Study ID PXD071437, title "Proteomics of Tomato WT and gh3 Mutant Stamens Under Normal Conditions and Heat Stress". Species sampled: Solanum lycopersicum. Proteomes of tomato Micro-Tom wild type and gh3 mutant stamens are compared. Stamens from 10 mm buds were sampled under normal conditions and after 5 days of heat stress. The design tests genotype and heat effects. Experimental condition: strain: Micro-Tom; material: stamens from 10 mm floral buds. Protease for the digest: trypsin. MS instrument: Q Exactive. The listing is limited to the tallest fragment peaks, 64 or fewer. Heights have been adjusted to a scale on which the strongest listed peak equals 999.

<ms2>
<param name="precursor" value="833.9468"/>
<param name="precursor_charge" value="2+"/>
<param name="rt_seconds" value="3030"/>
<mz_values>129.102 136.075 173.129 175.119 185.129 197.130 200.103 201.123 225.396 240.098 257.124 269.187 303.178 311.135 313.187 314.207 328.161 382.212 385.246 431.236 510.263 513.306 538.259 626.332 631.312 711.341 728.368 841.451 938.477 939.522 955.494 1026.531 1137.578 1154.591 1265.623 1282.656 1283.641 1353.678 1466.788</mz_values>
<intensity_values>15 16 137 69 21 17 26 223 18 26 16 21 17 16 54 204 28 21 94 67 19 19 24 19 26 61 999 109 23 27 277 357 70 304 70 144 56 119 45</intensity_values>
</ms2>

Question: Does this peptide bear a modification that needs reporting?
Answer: No modification to report.

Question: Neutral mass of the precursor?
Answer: First m/z − 1.00728, then × 2: 1665.879 Da.

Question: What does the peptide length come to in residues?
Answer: 15 residues long.

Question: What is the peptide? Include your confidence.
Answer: SILAQQANIPAEQQR
Est. probability: 99%

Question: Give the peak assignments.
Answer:
173.129 a2
175.119 y1
185.129 int LA
200.103 int AQ
201.123 b2
257.124 int QQ
303.178 y2
313.187 int LAQ
314.207 b3
328.161 int AQQ
385.246 b4
431.236 y3
513.306 b5
631.312 y5
711.341 y6-NH3
728.368 y6
841.451 y7
938.477 y8-NH3
939.522 b9
955.494 y8
1026.531 y9
1154.591 y10
1265.623 y11-NH3
1282.656 y11
1353.678 y12

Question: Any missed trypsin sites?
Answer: Count: 0.

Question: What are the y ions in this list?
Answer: y1, y2, y3, y5, y6, y7, y8, y9, y10, y11 and y12.